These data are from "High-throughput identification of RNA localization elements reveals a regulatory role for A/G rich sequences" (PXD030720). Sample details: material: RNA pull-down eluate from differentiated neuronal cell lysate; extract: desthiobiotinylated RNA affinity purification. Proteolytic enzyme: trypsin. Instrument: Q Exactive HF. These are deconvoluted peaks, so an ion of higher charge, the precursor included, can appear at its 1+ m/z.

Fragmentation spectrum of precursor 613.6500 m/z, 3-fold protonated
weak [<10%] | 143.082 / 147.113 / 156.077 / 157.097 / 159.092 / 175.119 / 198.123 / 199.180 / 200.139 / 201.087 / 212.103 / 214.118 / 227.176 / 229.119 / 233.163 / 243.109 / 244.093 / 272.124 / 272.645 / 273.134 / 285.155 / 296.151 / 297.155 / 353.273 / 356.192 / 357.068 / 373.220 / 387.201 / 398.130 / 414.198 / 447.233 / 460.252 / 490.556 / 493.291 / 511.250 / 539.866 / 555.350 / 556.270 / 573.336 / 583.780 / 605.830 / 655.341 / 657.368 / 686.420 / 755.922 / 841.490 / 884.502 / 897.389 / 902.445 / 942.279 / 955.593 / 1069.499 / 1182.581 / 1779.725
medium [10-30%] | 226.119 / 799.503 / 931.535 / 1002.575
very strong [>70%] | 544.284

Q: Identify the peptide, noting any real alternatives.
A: AAENGLVNGENLIPNGTR
Estimated probability: 99%

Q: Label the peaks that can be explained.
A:
y1	175.119
y4	447.233
y5	544.284
y5 2+	272.645
y6	657.368
y8	884.502
b2	143.082
b3	272.124
b6	556.270
b7	655.341
b11	1069.499
b12	1182.581
int(LI-CO)	199.180
int(AE)	201.087
int(PN)	212.103
int(VN)	214.118
int(LI)	227.176
int(EN)	244.093
int(NGL)	285.155
int(ENGL)	414.198

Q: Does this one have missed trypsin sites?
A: No missed sites.

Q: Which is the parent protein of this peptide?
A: Actin-histidine N-methyltransferase (Setd3, Q91WC0), residues 547 to 564.